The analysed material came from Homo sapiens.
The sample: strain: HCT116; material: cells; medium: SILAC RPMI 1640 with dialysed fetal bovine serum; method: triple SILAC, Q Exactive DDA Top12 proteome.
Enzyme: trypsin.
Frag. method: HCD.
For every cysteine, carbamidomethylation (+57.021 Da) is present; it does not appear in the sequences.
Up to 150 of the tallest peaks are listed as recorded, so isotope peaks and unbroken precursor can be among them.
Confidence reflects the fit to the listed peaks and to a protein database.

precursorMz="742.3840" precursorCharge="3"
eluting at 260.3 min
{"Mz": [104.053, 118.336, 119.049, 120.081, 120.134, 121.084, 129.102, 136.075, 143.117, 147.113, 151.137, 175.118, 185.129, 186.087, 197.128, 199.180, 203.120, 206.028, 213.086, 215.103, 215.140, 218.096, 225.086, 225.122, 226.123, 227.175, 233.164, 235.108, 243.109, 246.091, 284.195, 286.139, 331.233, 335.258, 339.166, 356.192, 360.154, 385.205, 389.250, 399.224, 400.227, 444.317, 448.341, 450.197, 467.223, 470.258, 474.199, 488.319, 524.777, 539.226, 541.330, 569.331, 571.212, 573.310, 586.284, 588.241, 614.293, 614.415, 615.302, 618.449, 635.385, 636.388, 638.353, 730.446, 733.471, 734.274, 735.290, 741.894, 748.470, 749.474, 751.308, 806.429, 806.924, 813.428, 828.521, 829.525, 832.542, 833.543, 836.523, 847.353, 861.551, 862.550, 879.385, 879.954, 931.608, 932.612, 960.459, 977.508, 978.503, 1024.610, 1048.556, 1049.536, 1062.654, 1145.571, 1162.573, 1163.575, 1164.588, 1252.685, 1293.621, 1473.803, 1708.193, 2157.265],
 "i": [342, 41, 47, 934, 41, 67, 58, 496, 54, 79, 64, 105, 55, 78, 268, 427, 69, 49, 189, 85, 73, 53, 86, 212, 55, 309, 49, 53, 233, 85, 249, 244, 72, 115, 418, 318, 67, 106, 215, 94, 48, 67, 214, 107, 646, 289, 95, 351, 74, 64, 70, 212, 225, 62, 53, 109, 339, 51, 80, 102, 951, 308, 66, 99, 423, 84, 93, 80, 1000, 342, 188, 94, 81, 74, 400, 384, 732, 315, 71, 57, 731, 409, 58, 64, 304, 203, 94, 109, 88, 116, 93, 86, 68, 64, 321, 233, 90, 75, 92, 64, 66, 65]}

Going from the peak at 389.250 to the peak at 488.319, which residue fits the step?
Measured gap 99.069 versus residue mass 99.068: a match to valine (V).

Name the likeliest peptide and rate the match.
[-17.0265]-QLNQFPDFNNYLIFVLTR
Match confidence: 0.99
Alternatives: -

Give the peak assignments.
175.118 y1; 389.250 y3; 488.319 y4; 635.385 y5; 748.470 y6; 861.551 y7; 1024.610 y8; 1252.685 y10; 806.429 y13^2+; 879.954 y14^2+; 225.122 b2; 339.166 b3; 467.223 b4; 614.293 b5; 1048.556 y17-18^2+; 450.197 b4-17; 197.128 a2; 199.180 int(LI-28); 213.086 int(PD); 215.140 int(LT); 227.175 int(LI); 243.109 int(NQ); 356.192 int(LNQ); 360.154 int(FPD); 474.199 int(PDFN); 539.226 int(FNNY); 588.241 int(PDFNN); 120.081 F immonium; 136.075 Y immonium; 121.084 F immonium iso1; 615.302 b5 iso1; 636.388 y5 iso1; 749.474 y6 iso1; 806.924 y13^2+ iso1; 862.550 y7 iso1